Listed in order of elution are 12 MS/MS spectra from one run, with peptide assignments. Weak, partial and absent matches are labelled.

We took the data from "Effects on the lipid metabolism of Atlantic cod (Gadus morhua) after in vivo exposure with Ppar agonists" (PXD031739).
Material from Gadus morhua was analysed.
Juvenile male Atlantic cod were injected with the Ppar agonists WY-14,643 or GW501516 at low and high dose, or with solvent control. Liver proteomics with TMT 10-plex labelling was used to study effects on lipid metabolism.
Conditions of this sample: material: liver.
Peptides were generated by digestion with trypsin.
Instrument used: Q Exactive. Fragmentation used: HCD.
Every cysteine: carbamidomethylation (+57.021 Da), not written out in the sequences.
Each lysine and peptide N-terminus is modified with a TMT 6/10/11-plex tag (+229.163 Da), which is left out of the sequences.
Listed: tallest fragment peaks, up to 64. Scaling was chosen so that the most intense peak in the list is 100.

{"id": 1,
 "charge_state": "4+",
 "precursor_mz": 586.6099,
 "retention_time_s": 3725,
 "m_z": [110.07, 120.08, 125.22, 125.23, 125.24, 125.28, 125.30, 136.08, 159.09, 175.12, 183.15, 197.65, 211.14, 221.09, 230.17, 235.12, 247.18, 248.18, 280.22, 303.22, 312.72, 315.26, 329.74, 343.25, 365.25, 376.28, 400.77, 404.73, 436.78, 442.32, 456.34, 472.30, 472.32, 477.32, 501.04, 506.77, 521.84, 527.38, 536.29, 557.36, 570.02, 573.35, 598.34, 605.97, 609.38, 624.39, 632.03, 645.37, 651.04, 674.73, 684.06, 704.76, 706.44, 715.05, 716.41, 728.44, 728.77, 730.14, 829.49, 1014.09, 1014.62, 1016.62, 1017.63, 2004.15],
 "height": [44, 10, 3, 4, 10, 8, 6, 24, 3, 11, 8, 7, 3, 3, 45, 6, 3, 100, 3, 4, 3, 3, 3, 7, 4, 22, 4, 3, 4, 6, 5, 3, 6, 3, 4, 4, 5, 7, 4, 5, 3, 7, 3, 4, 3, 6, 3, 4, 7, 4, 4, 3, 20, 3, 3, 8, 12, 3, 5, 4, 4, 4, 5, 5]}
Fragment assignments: y1 at 376.28, y2 at 477.32, y3 at 624.39, b2^2 at 329.74, b3^2 at 365.25, b4^2 at 400.77, b6^2 at 521.84, b7^2 at 557.36, immonium F at 120.08, whole tag at 230.17
Leading candidate: KAAALEAMKDFTK via the M+3 peak
Probability: 90%

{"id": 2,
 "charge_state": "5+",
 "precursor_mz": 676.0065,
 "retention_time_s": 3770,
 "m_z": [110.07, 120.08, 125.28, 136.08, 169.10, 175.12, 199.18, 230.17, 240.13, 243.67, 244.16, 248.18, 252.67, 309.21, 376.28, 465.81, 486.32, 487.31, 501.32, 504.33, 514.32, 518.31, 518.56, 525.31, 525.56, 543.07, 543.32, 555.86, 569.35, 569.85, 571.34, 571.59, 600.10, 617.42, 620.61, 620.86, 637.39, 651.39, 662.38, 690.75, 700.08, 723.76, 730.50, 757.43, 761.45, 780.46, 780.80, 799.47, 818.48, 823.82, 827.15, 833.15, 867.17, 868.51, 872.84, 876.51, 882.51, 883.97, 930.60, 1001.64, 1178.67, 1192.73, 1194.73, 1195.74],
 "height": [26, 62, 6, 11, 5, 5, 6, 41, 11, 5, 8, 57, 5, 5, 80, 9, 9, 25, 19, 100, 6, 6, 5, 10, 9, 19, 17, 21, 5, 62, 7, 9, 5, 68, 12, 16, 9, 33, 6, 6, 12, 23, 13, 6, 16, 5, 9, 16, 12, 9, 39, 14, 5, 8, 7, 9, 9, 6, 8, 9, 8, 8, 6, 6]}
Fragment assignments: y1 at 376.28, y2 at 504.33, y2^2 at 252.67, y3 at 617.42, y3^2 at 309.21, y4 at 730.50, b4 at 930.60, b4^2 at 465.81, b5 at 1001.64, b5^2 at 501.32, b6^2 at 569.85, b7^2 at 651.39, b9^2 at 757.43, b11^3 at 662.38, b12^3 at 700.08, b13^3 at 723.76, b14^3 at 761.45, b15^3 at 780.46, b16^3 at 799.47, b17^3 at 833.15, y2-18 at 486.32, y2-17 at 487.31, y2-17^2 at 244.16, y17-17^2 at 1178.67, PDKNLA internal at 868.51, immonium H at 110.07, immonium F at 120.08, immonium Y at 136.08, whole tag at 230.17, b15^3 iso1 at 780.80
Leading candidate: KTLEAHYPDKNLALGGTFIIQK via the M+2 peak
Probability: 95%
Competing matches: KTLEAHYPDKN[+0.9840]LALGGTFIIQK via the M+1 peak (5%)
Deamidation and a 13C precursor both add about 1 Da.

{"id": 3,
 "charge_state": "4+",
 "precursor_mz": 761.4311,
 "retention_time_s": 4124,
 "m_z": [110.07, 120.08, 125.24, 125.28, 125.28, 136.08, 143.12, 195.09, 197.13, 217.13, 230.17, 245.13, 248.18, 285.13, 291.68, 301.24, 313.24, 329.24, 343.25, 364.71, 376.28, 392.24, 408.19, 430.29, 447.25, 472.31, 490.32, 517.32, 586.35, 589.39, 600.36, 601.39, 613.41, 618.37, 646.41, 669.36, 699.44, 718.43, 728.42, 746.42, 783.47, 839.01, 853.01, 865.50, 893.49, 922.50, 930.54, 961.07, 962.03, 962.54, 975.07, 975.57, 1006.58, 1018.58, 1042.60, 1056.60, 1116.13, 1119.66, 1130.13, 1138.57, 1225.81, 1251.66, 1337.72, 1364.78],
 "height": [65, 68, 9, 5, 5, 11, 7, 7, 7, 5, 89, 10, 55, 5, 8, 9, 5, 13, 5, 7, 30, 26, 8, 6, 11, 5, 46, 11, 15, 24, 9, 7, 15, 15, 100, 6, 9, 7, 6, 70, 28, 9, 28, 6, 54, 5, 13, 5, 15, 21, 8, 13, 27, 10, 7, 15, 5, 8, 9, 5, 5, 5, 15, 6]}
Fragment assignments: y1 at 376.28, y2 at 490.32, y3 at 589.39, y4 at 646.41, y5 at 783.47, y5^2 at 392.24, y6 at 930.54, y9 at 1337.72, y9^2 at 669.36, y12^2 at 962.03, y13^2 at 1018.58, b1 at 329.24, b2 at 430.29, b3 at 517.32, b4 at 618.37, b5 at 746.42, b6 at 893.49, b7 at 1006.58, b8 at 1119.66, b11^2 at 853.01, b13^2 at 975.07, b14^2 at 1056.60, b15^2 at 1130.13, y2-18 at 472.31, b4-18 at 600.36, b5-18 at 728.42, a1 at 301.24, a5 at 718.43, a6 at 865.50, HG internal at 195.09, PF-28 internal at 217.13, PF internal at 245.13, FH internal at 285.13, PFY internal at 408.19, NNK internal at 586.35, INNK internal at 699.44, immonium H at 110.07, immonium F at 120.08, immonium Y at 136.08, whole tag at 230.17, y12^2 iso1 at 962.54, b13^2 iso1 at 975.57
Leading candidate: VTSTQFLINNKPFYFHGVNK via the M+1 peak
Probability: 90%

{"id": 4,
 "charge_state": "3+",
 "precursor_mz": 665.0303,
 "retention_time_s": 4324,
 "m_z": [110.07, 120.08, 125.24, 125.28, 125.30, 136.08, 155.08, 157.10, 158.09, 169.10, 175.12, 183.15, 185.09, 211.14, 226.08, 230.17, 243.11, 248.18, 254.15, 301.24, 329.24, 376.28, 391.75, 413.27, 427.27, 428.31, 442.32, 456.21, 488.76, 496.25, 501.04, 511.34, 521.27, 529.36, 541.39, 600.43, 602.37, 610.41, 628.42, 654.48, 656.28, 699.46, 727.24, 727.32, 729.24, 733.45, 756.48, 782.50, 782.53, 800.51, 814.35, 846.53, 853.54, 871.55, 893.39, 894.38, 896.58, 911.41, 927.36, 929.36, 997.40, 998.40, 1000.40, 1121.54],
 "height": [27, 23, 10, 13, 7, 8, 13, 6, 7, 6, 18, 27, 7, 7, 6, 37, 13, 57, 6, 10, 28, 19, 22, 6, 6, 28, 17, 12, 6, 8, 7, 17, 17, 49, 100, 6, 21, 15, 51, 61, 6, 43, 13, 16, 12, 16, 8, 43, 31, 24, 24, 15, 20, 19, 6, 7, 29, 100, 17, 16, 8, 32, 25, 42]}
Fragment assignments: y1 at 175.12, y4 at 496.25, y5 at 656.28, y6 at 727.32, y7 at 814.35, y8 at 911.41, y8^2 at 456.21, y10 at 1121.54, b1 at 329.24, b2 at 442.32, b3 at 529.36, b4 at 628.42, b5 at 699.46, b6 at 800.51, b7 at 871.55, y1-17 at 158.09, y8-18 at 893.39, y8-17 at 894.38, b3-18 at 511.34, b4-18 at 610.41, b6-18 at 782.50, b7-18 at 853.54, a1 at 301.24, a4 at 600.43, PS-28 internal at 157.10, AP internal at 169.10, PL-28 internal at 183.15, PS internal at 185.09, PL internal at 211.14, immonium F at 120.08, whole tag at 230.17
Leading candidate: VLSVATAPLPSACFSSR via the M+1 peak
Probability: 99%

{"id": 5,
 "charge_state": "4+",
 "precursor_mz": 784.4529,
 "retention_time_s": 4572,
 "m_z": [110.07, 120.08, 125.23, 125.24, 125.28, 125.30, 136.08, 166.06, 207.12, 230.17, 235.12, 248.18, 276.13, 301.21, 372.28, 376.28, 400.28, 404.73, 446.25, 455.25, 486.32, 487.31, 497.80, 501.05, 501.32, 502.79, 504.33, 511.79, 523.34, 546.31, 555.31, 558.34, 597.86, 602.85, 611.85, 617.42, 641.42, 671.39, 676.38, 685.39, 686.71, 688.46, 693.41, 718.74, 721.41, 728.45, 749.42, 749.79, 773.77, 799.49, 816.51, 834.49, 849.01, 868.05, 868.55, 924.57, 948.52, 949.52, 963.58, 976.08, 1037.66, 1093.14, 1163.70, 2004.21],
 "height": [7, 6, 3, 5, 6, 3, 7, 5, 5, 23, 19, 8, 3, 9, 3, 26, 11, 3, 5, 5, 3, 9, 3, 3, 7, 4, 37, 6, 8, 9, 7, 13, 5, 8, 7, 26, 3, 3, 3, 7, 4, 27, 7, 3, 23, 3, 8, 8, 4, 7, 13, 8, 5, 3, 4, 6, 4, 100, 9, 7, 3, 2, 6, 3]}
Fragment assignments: y1 at 376.28, y2 at 504.33, y3 at 617.42, y4 at 688.46, y5 at 816.51, y6 at 963.58, y8 at 1163.70, y11^2 at 868.05, y13^2 at 976.08, y15^2 at 1093.14, b1 at 301.21, b2 at 400.28, b3 at 501.32, b4 at 558.34, b5 at 721.41, b6 at 834.49, b7 at 949.52, b15^3 at 686.71, y2-18 at 486.32, y2-17 at 487.31, y5-17 at 799.49, a2 at 372.28, a5 at 693.41, PH-28 internal at 207.12, PH internal at 235.12, FQ internal at 276.13, immonium H at 110.07, immonium F at 120.08, immonium Y at 136.08, whole tag at 230.17, y11^2 iso1 at 868.55
Leading candidate: AVTGYIDPHTDKTISLFQALQK via the M+1 peak
Probability: 99%

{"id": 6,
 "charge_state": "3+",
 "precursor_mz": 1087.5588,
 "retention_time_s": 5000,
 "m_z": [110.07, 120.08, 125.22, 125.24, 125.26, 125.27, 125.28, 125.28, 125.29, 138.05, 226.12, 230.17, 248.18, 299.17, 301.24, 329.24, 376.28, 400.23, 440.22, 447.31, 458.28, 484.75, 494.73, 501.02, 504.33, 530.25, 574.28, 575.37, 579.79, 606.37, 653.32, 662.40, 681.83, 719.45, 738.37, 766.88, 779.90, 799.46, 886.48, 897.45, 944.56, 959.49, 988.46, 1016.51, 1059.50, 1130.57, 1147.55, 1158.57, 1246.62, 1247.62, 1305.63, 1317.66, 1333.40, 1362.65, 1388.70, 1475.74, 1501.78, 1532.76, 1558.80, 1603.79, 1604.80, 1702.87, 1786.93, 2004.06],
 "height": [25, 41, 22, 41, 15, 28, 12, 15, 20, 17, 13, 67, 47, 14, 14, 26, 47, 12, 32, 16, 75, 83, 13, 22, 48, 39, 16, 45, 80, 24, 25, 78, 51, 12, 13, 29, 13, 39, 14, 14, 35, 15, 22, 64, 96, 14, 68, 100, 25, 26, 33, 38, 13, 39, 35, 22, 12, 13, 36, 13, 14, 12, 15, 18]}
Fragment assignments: y1 at 376.28, y2 at 447.31, y3 at 504.33, y4 at 575.37, y5 at 662.40, y6 at 799.46, y6^2 at 400.23, y7 at 959.49, y8 at 1016.51, y9 at 1147.55, y9^2 at 574.28, y10 at 1246.62, y11 at 1317.66, y12 at 1388.70, y13 at 1501.78, y14 at 1558.80, y14^2 at 779.90, b1 at 329.24, b2 at 458.28, b7 at 988.46, b8 at 1059.50, b9 at 1158.57, b10 at 1305.63, b11 at 1362.65, b12 at 1475.74, b13 at 1532.76, b14 at 1603.79, b15 at 1702.87, a1 at 301.24, a9 at 1130.57, GLGA internal at 299.17, immonium H at 110.07, immonium F at 120.08, whole tag at 230.17, y10 iso1 at 1247.62, b14 iso1 at 1604.80
Leading candidate: VEPGS[+27.9949]TCAVFGLGAVGLAAVMGCHSAGAK
Probability: 75%
Competing matches: VEPGST[+27.9949]CAVFGLGAVGLAAVMGCHSAGAK (10%)
The doubt is over which residue is modified.

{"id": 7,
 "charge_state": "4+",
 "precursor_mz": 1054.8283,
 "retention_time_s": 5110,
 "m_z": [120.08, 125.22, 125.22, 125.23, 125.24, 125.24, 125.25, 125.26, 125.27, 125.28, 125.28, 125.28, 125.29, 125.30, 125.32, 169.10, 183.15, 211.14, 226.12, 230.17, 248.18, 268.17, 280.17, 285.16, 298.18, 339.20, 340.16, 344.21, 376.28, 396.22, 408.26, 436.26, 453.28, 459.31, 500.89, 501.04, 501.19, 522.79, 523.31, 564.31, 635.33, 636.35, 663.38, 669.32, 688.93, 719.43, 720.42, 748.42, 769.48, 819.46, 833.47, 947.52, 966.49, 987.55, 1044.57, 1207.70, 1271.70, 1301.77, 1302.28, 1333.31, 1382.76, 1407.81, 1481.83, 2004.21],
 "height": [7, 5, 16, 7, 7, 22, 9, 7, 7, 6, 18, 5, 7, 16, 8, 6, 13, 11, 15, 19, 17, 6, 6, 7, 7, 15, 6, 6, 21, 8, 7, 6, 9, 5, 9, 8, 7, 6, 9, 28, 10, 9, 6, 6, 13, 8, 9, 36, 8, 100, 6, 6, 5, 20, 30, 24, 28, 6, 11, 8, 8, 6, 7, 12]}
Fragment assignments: y1 at 376.28, y2 at 523.31, y4 at 719.43, y6 at 833.47, y7 at 947.52, y10 at 1271.70, y10^2 at 636.35, b1 at 344.21, b4 at 635.33, b5 at 748.42, b6 at 819.46, b8 at 987.55, b9 at 1044.57, b12 at 1382.76, b13 at 1481.83, y2-64 at 459.31, y6-64 at 769.48, y10-64 at 1207.70, y12-64 at 1407.81, a5 at 720.42, PAG internal at 226.12, GPL internal at 268.17, VPT-18 internal at 280.17, VPT internal at 298.18, PLQ internal at 339.20, PNQ internal at 340.16, GPLQ internal at 396.22, PAGPL internal at 436.26, PAGPLQ internal at 564.31, PNQTID internal at 669.32, immonium F at 120.08, whole tag at 230.17
Leading candidate: NSFGLAPAGPLQVPTPLSPNQTIDVSLPLNNGGPVM[+15.9949]K via the M+1 peak
Probability: 85%

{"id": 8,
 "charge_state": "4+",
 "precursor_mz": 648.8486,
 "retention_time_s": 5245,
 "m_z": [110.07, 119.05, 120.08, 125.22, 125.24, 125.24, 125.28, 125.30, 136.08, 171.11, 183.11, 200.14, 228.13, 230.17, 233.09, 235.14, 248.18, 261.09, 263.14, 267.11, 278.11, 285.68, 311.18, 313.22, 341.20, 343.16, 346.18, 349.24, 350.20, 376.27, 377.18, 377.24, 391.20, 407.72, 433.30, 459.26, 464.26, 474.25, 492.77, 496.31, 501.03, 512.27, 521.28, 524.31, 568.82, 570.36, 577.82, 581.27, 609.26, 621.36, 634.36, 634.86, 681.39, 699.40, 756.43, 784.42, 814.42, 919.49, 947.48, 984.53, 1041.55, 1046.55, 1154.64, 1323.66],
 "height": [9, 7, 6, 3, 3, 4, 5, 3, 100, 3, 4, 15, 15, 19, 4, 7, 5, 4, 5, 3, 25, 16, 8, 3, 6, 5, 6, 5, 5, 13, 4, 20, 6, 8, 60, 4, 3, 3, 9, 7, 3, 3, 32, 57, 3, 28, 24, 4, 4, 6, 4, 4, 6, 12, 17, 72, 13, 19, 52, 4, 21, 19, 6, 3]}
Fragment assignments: y1 at 376.27, y2 at 433.30, y3 at 570.36, y3^2 at 285.68, y4 at 699.40, y4^2 at 350.20, y5 at 814.42, y5^2 at 407.72, y6^2 at 464.26, y7 at 984.53, y7^2 at 492.77, y8 at 1041.55, y8^2 at 521.28, y9 at 1154.64, y9^2 at 577.82, y10^2 at 634.36, b1 at 377.24, b2 at 524.31, b3 at 621.36, b4 at 784.42, b5 at 947.48, b6 at 1046.55, b8 at 1323.66, y4-18 at 681.39, y4-18^2 at 341.20, y8-18^2 at 512.27, y9-18^2 at 568.82, a1 at 349.24, a2 at 496.31, a4 at 756.43, a5 at 919.49, IG internal at 171.11, NI-28 internal at 200.14, NI internal at 228.13, YV-28 internal at 235.14, YV internal at 263.14, EH internal at 267.11, YN internal at 278.11, GGLD internal at 343.16, VYN internal at 377.18, YNI internal at 391.20, immonium H at 110.07, immonium F at 120.08, immonium Y at 136.08, whole tag at 230.17, y10^2 iso1 at 634.86
Leading candidate: FFPYYVYNIIGGLDEHGK via the M+2 peak
Probability: 98%

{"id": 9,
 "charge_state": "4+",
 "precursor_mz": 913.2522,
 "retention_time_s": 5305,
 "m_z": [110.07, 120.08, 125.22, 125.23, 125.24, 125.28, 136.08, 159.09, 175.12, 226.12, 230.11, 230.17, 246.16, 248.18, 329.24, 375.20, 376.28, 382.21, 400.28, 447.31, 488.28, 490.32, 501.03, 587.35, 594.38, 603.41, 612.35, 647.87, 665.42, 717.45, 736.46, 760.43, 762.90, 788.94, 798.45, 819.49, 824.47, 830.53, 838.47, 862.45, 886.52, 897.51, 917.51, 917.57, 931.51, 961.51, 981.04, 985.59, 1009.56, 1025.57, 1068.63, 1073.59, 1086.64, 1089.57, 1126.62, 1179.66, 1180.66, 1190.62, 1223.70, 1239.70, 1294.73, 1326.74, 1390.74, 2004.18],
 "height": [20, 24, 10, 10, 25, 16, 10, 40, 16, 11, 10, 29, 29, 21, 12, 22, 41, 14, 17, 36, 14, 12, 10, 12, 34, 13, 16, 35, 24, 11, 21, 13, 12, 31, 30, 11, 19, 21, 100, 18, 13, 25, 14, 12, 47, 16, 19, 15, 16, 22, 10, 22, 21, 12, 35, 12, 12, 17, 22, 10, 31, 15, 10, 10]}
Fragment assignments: y1 at 175.12, y2 at 246.16, y3 at 375.20, y4 at 488.28, y5 at 587.35, y7 at 862.45, y8 at 961.51, y9 at 1089.57, y10 at 1190.62, y12 at 1390.74, b1 at 329.24, b2 at 400.28, b6 at 886.52, b7 at 985.59, b8 at 1086.64, b9 at 1223.70, b9^2 at 612.35, b10 at 1294.73, b10^2 at 647.87, b12^2 at 760.43, b13^2 at 788.94, b14^2 at 838.47, b15^2 at 931.51, b16^2 at 981.04, b17^2 at 1009.56, b19^2 at 1073.59, y7-64 at 798.45, y8-64 at 897.51, y9-64 at 1025.57, y10-64 at 1126.62, y11-64 at 1239.70, y12-64 at 1326.74, b8-18 at 1068.63, PQ internal at 226.12, TQ internal at 230.11, PQGV internal at 382.21, immonium H at 110.07, immonium F at 120.08, immonium W at 159.09, whole tag at 230.17
Leading candidate: VAPLFEVTHAPQGVWVGAGLSLTQVQM[+15.9949]VLEAR via the M+1 peak
Probability: 99%

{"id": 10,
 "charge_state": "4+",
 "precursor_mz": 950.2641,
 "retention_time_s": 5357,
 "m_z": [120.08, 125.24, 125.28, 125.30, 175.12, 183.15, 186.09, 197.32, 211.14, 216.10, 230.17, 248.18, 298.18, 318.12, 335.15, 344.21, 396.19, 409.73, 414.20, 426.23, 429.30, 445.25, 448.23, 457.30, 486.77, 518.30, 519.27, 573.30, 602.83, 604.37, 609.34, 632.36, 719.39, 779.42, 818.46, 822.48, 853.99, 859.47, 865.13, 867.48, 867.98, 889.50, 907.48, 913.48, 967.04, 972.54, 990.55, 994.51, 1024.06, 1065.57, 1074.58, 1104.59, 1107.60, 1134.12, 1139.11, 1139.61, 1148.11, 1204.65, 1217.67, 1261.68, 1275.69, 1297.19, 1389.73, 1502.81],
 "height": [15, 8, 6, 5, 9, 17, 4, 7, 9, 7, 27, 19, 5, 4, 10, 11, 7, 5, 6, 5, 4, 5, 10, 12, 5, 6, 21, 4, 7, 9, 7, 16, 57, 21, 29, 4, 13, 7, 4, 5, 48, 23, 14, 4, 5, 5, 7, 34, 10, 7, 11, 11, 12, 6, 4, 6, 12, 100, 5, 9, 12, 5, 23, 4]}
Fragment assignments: y1 at 175.12, y2 at 335.15, y3 at 448.23, y4 at 519.27, y5 at 632.36, y6 at 779.42, y7 at 907.48, y8 at 994.51, y9 at 1107.60, y10 at 1204.65, y10^2 at 602.83, y11 at 1275.69, y12 at 1389.73, y13 at 1502.81, b1 at 344.21, b2 at 457.30, b3 at 604.37, b4 at 719.39, b5 at 818.46, b6 at 889.50, b7 at 990.55, b8 at 1104.59, b9 at 1217.67, b11^2 at 867.98, b13^2 at 967.04, b14^2 at 1024.06, b15^2 at 1074.58, b16^2 at 1148.11, b18^2 at 1261.68, b19^2 at 1297.19, y2-17 at 318.12, b7-18 at 972.54, b11-17^2 at 859.47, b15-18^2 at 1065.57, b16-18^2 at 1139.11, b16-17^2 at 1139.61, a2 at 429.30, PL-28 internal at 183.15, NA internal at 186.09, PL internal at 211.14, TN internal at 216.10, PLS internal at 298.18, PTNT internal at 414.20, PLSQ internal at 426.23, CK internal at 518.30, PLSQF internal at 573.30, immonium F at 120.08, whole tag at 230.17
Leading candidate: NIFDVATNLCKPTNTFINAPLSQFLALCR via the M+1 peak
Probability: 99%

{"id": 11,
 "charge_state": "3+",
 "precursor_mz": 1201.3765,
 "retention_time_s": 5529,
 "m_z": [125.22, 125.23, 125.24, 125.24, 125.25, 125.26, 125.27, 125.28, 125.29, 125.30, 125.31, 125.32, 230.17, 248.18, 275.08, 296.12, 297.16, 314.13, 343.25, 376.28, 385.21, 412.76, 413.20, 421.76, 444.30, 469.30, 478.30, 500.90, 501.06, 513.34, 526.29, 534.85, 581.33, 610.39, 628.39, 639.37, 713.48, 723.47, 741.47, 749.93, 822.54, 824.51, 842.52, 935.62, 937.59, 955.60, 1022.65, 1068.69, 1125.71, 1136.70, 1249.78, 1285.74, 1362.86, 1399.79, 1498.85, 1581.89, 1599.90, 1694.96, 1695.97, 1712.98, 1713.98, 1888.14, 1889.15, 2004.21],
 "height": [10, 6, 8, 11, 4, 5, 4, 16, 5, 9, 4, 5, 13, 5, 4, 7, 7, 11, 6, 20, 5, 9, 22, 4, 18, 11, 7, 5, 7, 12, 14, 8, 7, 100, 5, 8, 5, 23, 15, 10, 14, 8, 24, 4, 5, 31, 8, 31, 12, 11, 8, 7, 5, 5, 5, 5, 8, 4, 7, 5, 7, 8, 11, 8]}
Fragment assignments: y1 at 376.28, y2 at 513.34, y3 at 610.39, y4 at 723.47, y5 at 822.54, y6 at 935.62, y7 at 1022.65, y8 at 1136.70, y9 at 1249.78, y10 at 1362.86, y15 at 1888.14, b1 at 343.25, b2 at 444.30, b4 at 628.39, b5 at 741.47, b6 at 842.52, b7 at 955.60, b8 at 1068.69, b9 at 1125.71, b10 at 1285.74, b11 at 1399.79, b12 at 1498.85, b13 at 1599.90, b14 at 1712.98, b6-18 at 824.51, b7-18 at 937.59, b13-18 at 1581.89, b14-18 at 1694.96, a5 at 713.48, CN internal at 275.08, PSE-18 internal at 296.12, PSE internal at 314.13, PSEV internal at 413.20, PSEVI internal at 526.29, PSEVII internal at 639.37, whole tag at 230.17, b14-18 iso1 at 1695.97, b14 iso1 at 1713.98, y15 iso1 at 1889.15
Leading candidate: LTPSITILGCNVTIPSEVIILNSIVLPHK via the M+2 peak
Probability: 99%

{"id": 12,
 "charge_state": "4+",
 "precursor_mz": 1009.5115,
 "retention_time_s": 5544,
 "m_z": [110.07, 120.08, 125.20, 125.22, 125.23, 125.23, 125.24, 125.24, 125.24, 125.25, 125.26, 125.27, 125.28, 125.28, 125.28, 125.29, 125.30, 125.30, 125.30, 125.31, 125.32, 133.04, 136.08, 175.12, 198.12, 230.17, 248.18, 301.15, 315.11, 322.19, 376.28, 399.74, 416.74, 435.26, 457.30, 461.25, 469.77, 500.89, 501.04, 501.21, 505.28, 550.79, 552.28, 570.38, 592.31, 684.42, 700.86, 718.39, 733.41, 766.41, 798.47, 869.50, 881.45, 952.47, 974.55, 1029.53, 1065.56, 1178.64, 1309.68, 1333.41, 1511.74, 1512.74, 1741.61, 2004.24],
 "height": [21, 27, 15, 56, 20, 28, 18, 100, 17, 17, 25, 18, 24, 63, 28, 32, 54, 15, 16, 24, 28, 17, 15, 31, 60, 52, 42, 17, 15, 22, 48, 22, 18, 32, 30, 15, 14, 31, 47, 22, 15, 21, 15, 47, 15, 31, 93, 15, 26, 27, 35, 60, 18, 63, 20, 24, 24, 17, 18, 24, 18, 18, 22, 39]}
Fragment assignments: y1 at 175.12, y2 at 322.19, y4 at 552.28, y6 at 766.41, y8 at 952.47, y9 at 1065.56, y10 at 1178.64, y11 at 1309.68, y13 at 1511.74, b2 at 457.30, b3 at 570.38, b4 at 684.42, b5 at 798.47, b6 at 869.50, b7 at 1029.53, ATQ internal at 301.15, immonium H at 110.07, immonium F at 120.08, immonium C(cam) at 133.04, whole tag at 230.17, y13 iso1 at 1512.74
Leading candidate: QVINNACATQALVSVLLNCSHSDMLLGETLTEFR via the M+1 peak
Probability: 50%
Competing matches: QVINNACATQALVSVLLN[+0.9840]CSHSDMLLGETLTEFR (40%)
Deamidation and a 13C precursor both add about 1 Da.